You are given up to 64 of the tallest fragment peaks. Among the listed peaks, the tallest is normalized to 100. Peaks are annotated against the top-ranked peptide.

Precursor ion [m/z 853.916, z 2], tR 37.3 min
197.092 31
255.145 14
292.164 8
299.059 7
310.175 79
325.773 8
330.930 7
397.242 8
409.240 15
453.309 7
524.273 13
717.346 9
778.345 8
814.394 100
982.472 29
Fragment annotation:
814.39  y7
310.18  b3
197.09  b2
982.47  y9
409.24  b4
524.27  b5
717.35  y6
292.16  b3-H2O
Plausible peptides:
#1 (ac)-PGLVDSNPAPPESQEK (confidence 0.90)
Modifications: acetylation on the N-terminus; Calculated mass: 1705.8159 Da; Matched intensity: 83%; Backbone bonds with an ion: 7 of 15; Taxon: Homo sapiens

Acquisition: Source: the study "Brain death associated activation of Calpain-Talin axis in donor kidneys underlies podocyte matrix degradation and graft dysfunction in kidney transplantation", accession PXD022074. In terms of species, the sample is from Homo sapiens. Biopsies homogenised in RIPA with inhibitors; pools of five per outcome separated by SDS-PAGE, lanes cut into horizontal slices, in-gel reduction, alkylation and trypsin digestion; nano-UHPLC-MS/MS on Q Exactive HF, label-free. Conditions of this sample: run type: fraction series; material: kidney cortex biopsy, pooled; fraction: gel slice 24. Enzyme: trypsin. These spectra were measured on Q Exactive HF.